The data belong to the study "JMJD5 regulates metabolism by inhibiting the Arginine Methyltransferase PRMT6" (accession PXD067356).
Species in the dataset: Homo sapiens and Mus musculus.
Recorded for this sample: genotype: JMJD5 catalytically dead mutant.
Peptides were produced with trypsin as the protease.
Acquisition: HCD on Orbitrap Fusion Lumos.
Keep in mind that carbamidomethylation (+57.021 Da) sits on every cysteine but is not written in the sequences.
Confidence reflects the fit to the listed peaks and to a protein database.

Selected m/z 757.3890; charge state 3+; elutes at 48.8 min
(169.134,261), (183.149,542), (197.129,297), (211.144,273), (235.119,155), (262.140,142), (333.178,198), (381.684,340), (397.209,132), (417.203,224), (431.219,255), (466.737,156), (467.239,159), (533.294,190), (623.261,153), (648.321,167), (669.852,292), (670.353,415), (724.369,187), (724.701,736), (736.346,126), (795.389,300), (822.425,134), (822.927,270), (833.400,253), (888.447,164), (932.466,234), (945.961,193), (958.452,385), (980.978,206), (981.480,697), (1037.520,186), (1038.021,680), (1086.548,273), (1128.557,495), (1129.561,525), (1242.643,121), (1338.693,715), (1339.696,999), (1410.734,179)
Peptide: VPLADMPHAPIGLYFDTVADK
Assignment confidence: very strong
Could also be: none found
Calculated mass: 2269.1453 Da; Error: -0.1 ppm; Explained intensity: 57%; Protein match: Dual specificity protein phosphatase 14 (DUSP14, O95147); Protein's organism: Homo sapiens; Observed mass: 2269.145 Da
Marked peaks:
169.134	a2
197.129	b2
262.140	y2
333.178	y3
397.209	int. PLAD
431.219	b8 2+
466.737	b9 2+
467.239	b9 2+ iso1
533.294	y5
648.321	y6
669.852	y12 2+
670.353	y12 2+ iso1
724.369	b7
795.389	y7
822.425	y15 2+
932.466	b9
958.452	y8
980.978	y18 2+
1037.520	y19 2+
1128.557	y10
1129.561	y10 iso1
1338.693	y12
1339.696	y12 iso1